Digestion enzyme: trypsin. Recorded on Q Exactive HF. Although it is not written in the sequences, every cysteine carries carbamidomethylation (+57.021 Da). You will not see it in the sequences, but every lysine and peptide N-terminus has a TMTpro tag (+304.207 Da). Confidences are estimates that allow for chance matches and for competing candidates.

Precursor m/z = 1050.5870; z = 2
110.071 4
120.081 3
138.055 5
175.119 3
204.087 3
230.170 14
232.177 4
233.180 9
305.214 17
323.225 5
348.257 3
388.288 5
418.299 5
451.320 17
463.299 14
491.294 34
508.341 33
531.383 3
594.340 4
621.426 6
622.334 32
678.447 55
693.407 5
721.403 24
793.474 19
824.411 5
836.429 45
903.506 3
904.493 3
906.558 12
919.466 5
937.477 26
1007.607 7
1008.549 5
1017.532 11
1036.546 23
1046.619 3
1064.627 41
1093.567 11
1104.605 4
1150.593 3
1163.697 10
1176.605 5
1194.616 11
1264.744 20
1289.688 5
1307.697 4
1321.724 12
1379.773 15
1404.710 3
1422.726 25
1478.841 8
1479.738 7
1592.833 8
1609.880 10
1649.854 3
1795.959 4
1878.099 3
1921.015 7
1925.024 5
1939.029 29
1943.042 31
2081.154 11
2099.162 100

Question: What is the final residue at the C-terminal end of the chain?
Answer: K, lysine.

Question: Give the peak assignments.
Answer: 305.21 -> tag ion | 451.32 -> y1 | 463.30 -> a1 | 491.29 -> b1 | 508.34 -> y2 | 594.34 -> a2 | 621.43 -> y3 | 622.33 -> b2 | 678.45 -> y4 | 693.41 -> a3 | 721.40 -> b3 | 793.47 -> y5 | 836.43 -> b4 | 906.56 -> y6 | 919.47 -> b5-H2O | 937.48 -> b5 | 1007.61 -> y7 | 1008.55 -> a6 | 1036.55 -> b6 | 1046.62 -> y8-H2O | 1064.63 -> y8 | 1093.57 -> b7 | 1163.70 -> y9 | 1176.61 -> b8-H2O | 1194.62 -> b8 | 1264.74 -> y10 | 1289.69 -> b9-H2O | 1307.70 -> b9 | 1379.77 -> y11 | 1404.71 -> b10-H2O | 1422.73 -> b10 | 1478.84 -> y12 | 1479.74 -> b11 | 1592.83 -> b12 | 1609.88 -> y13 | 1649.85 -> b13

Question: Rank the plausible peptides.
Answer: WMVDTVGTLN(deam)GLGK 0.99

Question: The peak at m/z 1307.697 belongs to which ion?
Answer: m/z 1307.697 represents b9, namely the first 9 residues (WMVDTVGTL), charge 1+.